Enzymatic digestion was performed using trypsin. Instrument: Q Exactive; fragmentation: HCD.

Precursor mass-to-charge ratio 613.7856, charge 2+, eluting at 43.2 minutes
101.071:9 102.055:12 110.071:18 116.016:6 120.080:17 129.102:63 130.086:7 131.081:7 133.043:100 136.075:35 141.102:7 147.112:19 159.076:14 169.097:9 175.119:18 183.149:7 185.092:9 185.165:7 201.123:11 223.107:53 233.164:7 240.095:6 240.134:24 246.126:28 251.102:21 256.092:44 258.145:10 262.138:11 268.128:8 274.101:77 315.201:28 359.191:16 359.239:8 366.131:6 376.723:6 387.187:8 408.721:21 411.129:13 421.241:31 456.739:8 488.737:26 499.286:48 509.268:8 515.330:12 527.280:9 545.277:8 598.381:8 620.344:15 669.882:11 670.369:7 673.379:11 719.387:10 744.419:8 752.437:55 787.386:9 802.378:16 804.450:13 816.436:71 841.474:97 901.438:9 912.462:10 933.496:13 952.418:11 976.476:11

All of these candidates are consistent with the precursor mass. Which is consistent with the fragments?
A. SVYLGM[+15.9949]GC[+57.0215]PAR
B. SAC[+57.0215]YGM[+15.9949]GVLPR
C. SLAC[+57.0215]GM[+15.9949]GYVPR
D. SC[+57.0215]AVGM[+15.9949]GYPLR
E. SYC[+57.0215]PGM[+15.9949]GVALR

E; SYC[+57.0215]PGM[+15.9949]GVALR.

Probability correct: 99%
Peak assignments: 175.119 is y1+ | 359.239 is y3+ | 515.330 is y5+ | 719.387 is y7+ | 816.436 is y8+ | 408.721 is y8++ | 976.476 is y9+ | 488.737 is y9++ | 251.102 is b2+ | 411.129 is b3+ | 752.437 is y8-CH4SO+ | 376.723 is y8-CH4SO++ | 456.739 is y9-CH4SO++ | 223.107 is a2+ | 133.043 is imm(C(cam)) | 136.075 is imm(Y)